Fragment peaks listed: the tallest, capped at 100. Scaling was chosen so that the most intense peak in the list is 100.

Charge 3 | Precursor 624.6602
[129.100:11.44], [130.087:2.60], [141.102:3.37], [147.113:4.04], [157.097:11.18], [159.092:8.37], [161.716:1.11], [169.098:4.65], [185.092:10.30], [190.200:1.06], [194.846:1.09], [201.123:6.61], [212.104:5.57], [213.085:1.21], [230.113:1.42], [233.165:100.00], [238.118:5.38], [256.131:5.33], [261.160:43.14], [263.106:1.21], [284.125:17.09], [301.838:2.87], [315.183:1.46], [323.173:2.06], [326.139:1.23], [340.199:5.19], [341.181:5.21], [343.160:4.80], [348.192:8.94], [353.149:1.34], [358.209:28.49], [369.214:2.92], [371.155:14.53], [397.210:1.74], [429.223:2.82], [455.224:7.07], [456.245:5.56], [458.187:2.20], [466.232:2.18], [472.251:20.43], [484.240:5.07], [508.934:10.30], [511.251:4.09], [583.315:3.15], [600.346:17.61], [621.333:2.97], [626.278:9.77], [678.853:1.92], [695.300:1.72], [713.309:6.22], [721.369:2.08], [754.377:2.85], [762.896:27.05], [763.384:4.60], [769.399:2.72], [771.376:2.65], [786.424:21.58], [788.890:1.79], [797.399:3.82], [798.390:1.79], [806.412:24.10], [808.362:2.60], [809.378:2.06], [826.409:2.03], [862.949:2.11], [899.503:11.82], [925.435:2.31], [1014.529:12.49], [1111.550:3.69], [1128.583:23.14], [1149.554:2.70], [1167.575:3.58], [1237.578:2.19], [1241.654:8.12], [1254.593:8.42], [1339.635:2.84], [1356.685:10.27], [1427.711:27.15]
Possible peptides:
1. FLSPADLNDLWKNPNK [confident]
Chemical formula: C86H130N22O25; Calculated monoisotopic mass: 1870.9577 Da; Matched intensity: 87%; Cleavages seen: 15 of 15; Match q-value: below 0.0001; Taxon: Sordaria macrospora; Order not shown by the fragments: none
Peak labels: 147.113 y1 +K; 358.209 y3 +PN; 472.251 y4 +N; 600.346 y5 +K; 786.424 y6 +W; 899.503 y7 +L; 1014.529 y8 +D; 1128.583 y9 +N; 1241.654 y10 +L; 621.333 y10 2+; 1356.685 y11 +D; 678.853 y11 2+; 1427.711 y12 +A; 762.896 y13 2+ +P; 508.934 y13 3+; 862.949 y15 2+ +LS; 261.160 b2 +FL; 348.192 b3 +S; 806.412 b14 2+; 130.087 y1-NH3; 340.199 y3-H2O; 341.181 y3-NH3; 455.224 y4-NH3; 583.315 y5-NH3; 769.399 y6-NH3; 1111.550 y9-NH3; 754.377 y13-NH3 2+; 797.399 b14-H2O 2+; 233.165 a2; 141.102 int PA-CO; 157.097 int SP-CO; 169.098 int PA; 185.092 int SP; 201.123 int LS; 212.104 int NP; 238.118 int SPA-H2O; 256.131 int SPA; 284.125 int PAD; 315.183 int WK; 343.160 int DLN; 369.214 int LSPA; 371.155 int SPAD; 397.210 int PADL; 429.223 int WKN; 456.245 int LNDL; 458.187 int DLND; 511.251 int PADLN; 626.278 int PADLND; 159.092 Imm-W

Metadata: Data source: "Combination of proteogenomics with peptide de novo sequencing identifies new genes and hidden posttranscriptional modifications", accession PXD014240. The sample was sourced from Sordaria macrospora. Sample conditions: strain: R19027 (wild type); genotype: wild type; genome: PRJNA391581; material: mycelium; time: 7 days; medium: BMM liquid medium; method: trypsin digestion, pH 8. Protease: trypsin.